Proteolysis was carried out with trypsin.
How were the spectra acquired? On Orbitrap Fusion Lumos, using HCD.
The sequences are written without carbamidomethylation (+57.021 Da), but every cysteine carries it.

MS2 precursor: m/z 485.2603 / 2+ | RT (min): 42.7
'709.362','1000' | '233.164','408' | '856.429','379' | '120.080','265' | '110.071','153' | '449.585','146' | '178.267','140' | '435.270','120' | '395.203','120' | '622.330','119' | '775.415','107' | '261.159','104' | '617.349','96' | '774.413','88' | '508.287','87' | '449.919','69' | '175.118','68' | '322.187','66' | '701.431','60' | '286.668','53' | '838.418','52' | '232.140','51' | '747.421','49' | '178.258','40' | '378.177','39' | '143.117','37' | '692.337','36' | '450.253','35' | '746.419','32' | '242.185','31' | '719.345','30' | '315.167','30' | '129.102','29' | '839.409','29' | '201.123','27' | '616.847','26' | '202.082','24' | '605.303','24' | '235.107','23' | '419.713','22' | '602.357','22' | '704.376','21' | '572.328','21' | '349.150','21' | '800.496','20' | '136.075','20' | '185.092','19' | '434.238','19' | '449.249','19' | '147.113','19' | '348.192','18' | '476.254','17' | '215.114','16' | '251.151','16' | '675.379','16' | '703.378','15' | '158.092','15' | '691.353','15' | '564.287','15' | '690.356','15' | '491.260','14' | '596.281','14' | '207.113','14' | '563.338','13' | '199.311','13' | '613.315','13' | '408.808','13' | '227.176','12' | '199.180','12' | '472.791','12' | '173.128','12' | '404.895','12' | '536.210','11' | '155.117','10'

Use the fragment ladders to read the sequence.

The neutral mass of the precursor (m/z 485.2603, 2+) is 968.506 Da.

From the C-terminus, the y series, with water plus one proton (19.018) as its origin:
y1 175.118: +156.100 = R
y2 232.140: +57.022 = G
y3 395.203: +163.063 = Y
y4 508.287: +113.084 = L/I
y5 622.330: +114.043 = N
y6 709.362: +87.032 = S
y7 856.429: +147.067 = F
Final y -> MH+: 113.08 = L/I

Starting from a proton (1.007), the b series reads from the N-terminus:
b2 261.159: +260.152 = a gap that could be F + L/I
b3 348.192: +87.033 = S

Matched peptide: IFSNLYGR. Calculated mass: 968.508 Da. The steps do not tell L from I, so the letters chosen there are not shown by the ladders.

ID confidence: 0.99
Fragment assignments: immonium F (120.080), immonium Y (136.075), y1-NH3 (158.092), y1 (175.118), SN internal (202.082), FS-CO internal (207.113), y2-NH3 (215.114), y2 (232.140), a2 (233.164), FS internal (235.107), b2 (261.159), SNL internal (315.167), b3 (348.192), FSN internal (349.150), y3-NH3 (378.177), y3 (395.203), y7-H2O++ (419.713), precursor-H2O++ (476.254), y4-NH3 (491.260), y4 (508.287), y5-NH3 (605.303), y5 (622.330), y6-H2O (691.353), y6-NH3 (692.337), y6 (709.362), y7-H2O (838.418), y7-NH3 (839.409), y7 (856.429)